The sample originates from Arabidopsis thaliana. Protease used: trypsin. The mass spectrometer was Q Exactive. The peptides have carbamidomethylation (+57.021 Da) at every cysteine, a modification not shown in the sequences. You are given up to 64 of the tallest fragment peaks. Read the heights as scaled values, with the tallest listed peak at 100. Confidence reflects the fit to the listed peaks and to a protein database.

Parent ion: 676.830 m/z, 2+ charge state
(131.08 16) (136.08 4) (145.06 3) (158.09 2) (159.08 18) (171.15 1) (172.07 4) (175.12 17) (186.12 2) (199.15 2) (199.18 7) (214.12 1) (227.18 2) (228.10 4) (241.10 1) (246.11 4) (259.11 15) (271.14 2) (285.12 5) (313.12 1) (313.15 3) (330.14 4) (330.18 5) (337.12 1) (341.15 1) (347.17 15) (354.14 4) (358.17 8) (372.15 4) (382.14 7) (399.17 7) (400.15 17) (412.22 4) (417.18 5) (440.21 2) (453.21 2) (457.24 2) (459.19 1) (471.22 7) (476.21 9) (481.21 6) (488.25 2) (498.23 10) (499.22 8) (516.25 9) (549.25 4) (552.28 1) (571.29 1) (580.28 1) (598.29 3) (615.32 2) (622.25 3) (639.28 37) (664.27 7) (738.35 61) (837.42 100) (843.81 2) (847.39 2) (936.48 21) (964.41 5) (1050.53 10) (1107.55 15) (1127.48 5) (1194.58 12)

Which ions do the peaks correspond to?
175.12 y(1) +R | 347.17 y(3) +GD | 476.21 y(4) +E | 639.28 y(5) +Y | 738.35 y(6) +V | 837.42 y(7) +V | 936.48 y(8) +V | 1050.53 y(9) +N | 1107.55 y(10) +G | 1194.58 y(11) +S | 159.08 b(2) +SA | 246.11 b(3) +S | 417.18 b(5) +GN | 516.25 b(6) +V | 615.32 b(7) +V | 158.09 y(1)-NH3 | 330.14 y(3)-NH3 | 459.19 y(4)-NH3 | 622.25 y(5)-NH3 | 228.10 b(3)-H2O | 285.12 b(4)-H2O | 399.17 b(5)-H2O | 400.15 b(5)-NH3 | 498.23 b(6)-H2O | 499.22 b(6)-NH3 | 131.08 a(2) | 488.25 a(6) | 145.06 internal SG | 171.15 internal VV-CO | 172.07 internal GN | 186.12 internal NV-CO | 199.15 internal VV | 214.12 internal NV | 241.10 internal SGN-H2O | 259.11 internal SGN | 271.14 internal GNV | 358.17 internal SGNV | 136.08 imm(Y)

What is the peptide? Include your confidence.
  SASGNVVVYEGDR (very high, 99%)

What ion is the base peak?
The peak at m/z 837.42 comes from y(7), that is, the last 7 residues (VVYEGDR), charge 1+.

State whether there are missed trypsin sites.
Missed cleavages: none.